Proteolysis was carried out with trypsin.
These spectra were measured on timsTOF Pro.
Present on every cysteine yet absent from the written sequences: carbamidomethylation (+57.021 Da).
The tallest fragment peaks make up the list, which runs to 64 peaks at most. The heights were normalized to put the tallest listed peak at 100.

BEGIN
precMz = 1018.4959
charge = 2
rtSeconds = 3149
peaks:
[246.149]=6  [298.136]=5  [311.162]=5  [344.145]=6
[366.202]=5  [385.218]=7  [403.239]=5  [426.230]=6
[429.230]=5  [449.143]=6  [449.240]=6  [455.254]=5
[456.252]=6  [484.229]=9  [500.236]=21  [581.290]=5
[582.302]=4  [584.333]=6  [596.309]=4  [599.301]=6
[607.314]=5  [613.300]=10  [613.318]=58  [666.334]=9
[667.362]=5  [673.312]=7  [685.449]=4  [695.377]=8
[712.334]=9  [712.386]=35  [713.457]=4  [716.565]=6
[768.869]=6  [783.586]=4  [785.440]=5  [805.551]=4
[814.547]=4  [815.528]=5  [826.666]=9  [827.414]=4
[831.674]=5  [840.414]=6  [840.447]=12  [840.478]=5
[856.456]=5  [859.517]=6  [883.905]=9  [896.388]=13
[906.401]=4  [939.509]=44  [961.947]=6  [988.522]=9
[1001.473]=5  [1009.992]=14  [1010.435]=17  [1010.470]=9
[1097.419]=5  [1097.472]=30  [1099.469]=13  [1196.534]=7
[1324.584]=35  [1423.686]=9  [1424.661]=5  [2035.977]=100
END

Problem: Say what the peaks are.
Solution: 666.334 [y6], 896.388 [y8 +DD], 1010.435 [y9 +N], 1097.472 [y10 +S], 1196.534 [y11 +V], 1324.584 [y12 +Q], 1423.686 [y13 +V], 712.334 [y13²⁺], 768.869 [y14²⁺ +I], 883.905 [y16²⁺ +DD], 500.236 [b5], 613.318 [b6 +I], 712.386 [b7 +V], 840.447 [b8 +Q], 939.509 [b9 +V], 1424.661 [b14-NH3], 1009.992 [prec-NH3²⁺], 2035.977 [prec], 344.145 [internal IDD]

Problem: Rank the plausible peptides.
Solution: GVIDDIVQVSNDDAFAMAR
How sure: 99%

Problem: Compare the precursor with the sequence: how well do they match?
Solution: Error in ppm: +4.5 (calculated m/z 1018.4913).

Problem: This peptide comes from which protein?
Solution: cysteine synthase (CCNA_03740, A0A0H3CE62), residues 255 to 273.